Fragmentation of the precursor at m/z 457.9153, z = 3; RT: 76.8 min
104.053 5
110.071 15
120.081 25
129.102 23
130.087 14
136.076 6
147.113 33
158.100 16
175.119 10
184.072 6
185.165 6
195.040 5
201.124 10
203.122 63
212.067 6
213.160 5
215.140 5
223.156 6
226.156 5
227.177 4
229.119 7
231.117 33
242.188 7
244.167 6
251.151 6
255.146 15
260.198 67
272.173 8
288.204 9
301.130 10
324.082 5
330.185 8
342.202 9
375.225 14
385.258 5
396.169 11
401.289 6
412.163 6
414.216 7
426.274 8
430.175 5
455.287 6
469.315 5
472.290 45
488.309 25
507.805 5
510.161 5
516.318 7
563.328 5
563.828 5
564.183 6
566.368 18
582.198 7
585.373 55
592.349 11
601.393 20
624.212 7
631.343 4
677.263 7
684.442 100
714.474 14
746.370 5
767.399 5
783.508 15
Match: NNEYHILLDIK
Probability: 99%
Lower-ranked matches: none found
Chemical formula: C62H98N16O19; Calculated monoisotopic mass: 1370.7194 Da; Error: +3.4 ppm; Explained intensity: 32%; Bond coverage: 8 of 10; Protein's organism: Homo sapiens; Order not fixed by the main ion series: N1-E3
Peak assignments:
104.053 5 ?
110.071 15 immonium H
120.081 25 ?
129.102 23 y_1-H2O
130.087 14 y_1-NH3
136.076 6 immonium Y
147.113 33 y_1
158.100 16 ?
175.119 10 ?
184.072 6 ?
185.165 6 ?
195.040 5 ?
201.124 10 ?
203.122 63 ?
212.067 6 b_2-NH3
213.160 5 ?
215.140 5 ?
223.156 6 ?
226.156 5 ?
227.177 4 ?
229.119 7 ?
231.117 33 ?
242.188 7 y_2-H2O
244.167 6 ?
251.151 6 ?
255.146 15 ?
260.198 67 y_2
272.173 8 ?
288.204 9 ?
301.130 10 ?
324.082 5 ?
330.185 8 ?
342.202 9 internal LLD
375.225 14 y_3
385.258 5 ?
396.169 11 ?
401.289 6 ?
412.163 6 internal EYH-H2O
414.216 7 internal YHI
426.274 8 y_7(2+)
430.175 5 internal EYH
455.287 6 internal ILLD
469.315 5 ?
472.290 45 ?
488.309 25 y_4
507.805 5 y_8(2+)
510.161 5 ?
516.318 7 ?
563.328 5 ?
563.828 5 ?
564.183 6 ?
566.368 18 ?
582.198 7 ?
585.373 55 ?
592.349 11 ?
601.393 20 y_5
624.212 7 ?
631.343 4 ?
677.263 7 ?
684.442 100 ?
714.474 14 y_6
746.370 5 ?
767.399 5 ?
783.508 15 ?

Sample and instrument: Sampled organism(s): Homo sapiens. Experimental condition: strain: HCCLM3; material: cells; treatment: ionizing irradiation; extract: CRTC2 pull-down, tryptic digest. Digestion was done with trypsin. Spectra were recorded on Orbitrap Eclipse using HCD fragmentation.